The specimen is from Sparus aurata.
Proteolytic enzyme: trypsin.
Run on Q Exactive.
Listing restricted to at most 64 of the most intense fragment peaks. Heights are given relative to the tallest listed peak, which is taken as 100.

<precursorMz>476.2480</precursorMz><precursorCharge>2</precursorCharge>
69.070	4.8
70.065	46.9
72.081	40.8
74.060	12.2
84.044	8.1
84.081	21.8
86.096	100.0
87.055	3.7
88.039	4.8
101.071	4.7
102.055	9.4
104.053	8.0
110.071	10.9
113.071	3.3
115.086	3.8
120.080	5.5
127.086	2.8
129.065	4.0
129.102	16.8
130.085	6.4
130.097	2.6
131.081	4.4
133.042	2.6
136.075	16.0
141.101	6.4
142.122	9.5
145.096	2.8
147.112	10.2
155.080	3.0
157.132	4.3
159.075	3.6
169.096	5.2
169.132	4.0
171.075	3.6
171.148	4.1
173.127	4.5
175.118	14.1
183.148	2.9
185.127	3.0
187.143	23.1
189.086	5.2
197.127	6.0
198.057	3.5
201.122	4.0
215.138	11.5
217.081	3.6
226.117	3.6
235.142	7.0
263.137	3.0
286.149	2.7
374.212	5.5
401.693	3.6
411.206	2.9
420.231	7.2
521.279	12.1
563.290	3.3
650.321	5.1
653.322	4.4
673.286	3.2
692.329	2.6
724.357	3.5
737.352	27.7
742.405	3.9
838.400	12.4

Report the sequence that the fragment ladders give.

The precursor ion (m/z 476.2480, charge 2+) has a neutral mass of 950.481 Da.

Here is the y series, read from the C-terminus and starting from water plus a proton (19.018):
y1 175.118: +156.100 = R
y3 374.212: +199.094 = possibly A + Q
y4 521.279: +147.067 = F
y5 650.321: +129.042 = E
y6 737.352: +87.031 = S
y7 838.400: +101.048 = T
Gap from the last y ion to MH+: 113.09 = L/I

Sequence with mass gaps: LTSEF<199.094>R. Read L as L or I.

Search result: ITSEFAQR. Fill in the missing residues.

AQ weighs 199.096, for the gap of 199.094.
Calculated mass 950.482 Da; observed 950.481 Da.

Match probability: 0.99
Peak labels: 74.060 -> imm(T), 84.044 -> imm(E-18), 86.096 -> imm(L/I), 101.071 -> imm(Q), 102.055 -> imm(E), 120.080 -> imm(F), 175.118 -> y1, 187.143 -> a2, 197.127 -> b2-18, 215.138 -> b2, 286.149 -> y2-17, 374.212 -> y3, 521.279 -> y4, 650.321 -> y5, 737.352 -> y6, 838.400 -> y7